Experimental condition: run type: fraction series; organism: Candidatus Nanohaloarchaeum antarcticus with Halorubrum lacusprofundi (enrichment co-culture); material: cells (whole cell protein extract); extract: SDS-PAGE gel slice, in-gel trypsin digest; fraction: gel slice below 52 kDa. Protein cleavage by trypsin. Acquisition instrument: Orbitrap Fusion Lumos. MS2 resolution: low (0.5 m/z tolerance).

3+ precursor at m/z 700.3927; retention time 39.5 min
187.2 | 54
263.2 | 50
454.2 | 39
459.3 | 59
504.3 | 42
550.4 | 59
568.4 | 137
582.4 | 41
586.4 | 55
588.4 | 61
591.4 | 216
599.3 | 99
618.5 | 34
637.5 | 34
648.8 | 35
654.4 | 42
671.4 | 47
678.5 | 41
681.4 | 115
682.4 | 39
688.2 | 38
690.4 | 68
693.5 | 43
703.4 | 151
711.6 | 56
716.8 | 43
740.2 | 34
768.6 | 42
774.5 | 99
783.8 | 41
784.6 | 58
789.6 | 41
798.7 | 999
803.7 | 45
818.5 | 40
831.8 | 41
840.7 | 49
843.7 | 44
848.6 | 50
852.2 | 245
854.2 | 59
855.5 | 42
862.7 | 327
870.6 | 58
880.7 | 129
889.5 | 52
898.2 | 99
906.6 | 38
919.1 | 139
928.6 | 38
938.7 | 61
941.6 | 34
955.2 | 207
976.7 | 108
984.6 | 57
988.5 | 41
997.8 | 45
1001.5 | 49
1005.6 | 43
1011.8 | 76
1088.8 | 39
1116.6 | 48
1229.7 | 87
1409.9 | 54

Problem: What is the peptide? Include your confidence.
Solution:
- FDIQPLRPIESLVPYGVR, confident, 99%

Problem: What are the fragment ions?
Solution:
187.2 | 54 unassigned
263.2 | 50 b2
454.2 | 39 unassigned
459.3 | 59 unassigned
504.3 | 42 b4
550.4 | 59 unassigned
568.4 | 137 unassigned
582.4 | 41 unassigned
586.4 | 55 unassigned
588.4 | 61 unassigned
591.4 | 216 y5
599.3 | 99 unassigned
618.5 | 34 unassigned
637.5 | 34 unassigned
648.8 | 35 unassigned
654.4 | 42 unassigned
671.4 | 47 unassigned
678.5 | 41 unassigned
681.4 | 115 unassigned
682.4 | 39 unassigned
688.2 | 38 unassigned
690.4 | 68 y6
693.5 | 43 y12 2+
703.4 | 151 unassigned
711.6 | 56 unassigned
716.8 | 43 unassigned
740.2 | 34 unassigned
768.6 | 42 unassigned
774.5 | 99 unassigned
783.8 | 41 unassigned
784.6 | 58 unassigned
789.6 | 41 unassigned
798.7 | 999 y14 2+
803.7 | 45 unassigned
818.5 | 40 unassigned
831.8 | 41 unassigned
840.7 | 49 unassigned
843.7 | 44 unassigned
848.6 | 50 unassigned
852.2 | 245 unassigned
854.2 | 59 unassigned
855.5 | 42 unassigned
862.7 | 327 y15 2+
870.6 | 58 b7
880.7 | 129 unassigned
889.5 | 52 unassigned
898.2 | 99 unassigned
906.6 | 38 unassigned
919.1 | 139 y16 2+
928.6 | 38 unassigned
938.7 | 61 unassigned
941.6 | 34 unassigned
955.2 | 207 unassigned
976.7 | 108 y17 2+
984.6 | 57 unassigned
988.5 | 41 unassigned
997.8 | 45 unassigned
1001.5 | 49 unassigned
1005.6 | 43 unassigned
1011.8 | 76 unassigned
1088.8 | 39 unassigned
1116.6 | 48 unassigned
1229.7 | 87 y11
1409.9 | 54 b12

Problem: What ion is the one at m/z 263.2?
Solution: m/z 263.2 is assigned as b2, that is, the first 2 residues (FD), charge 1+.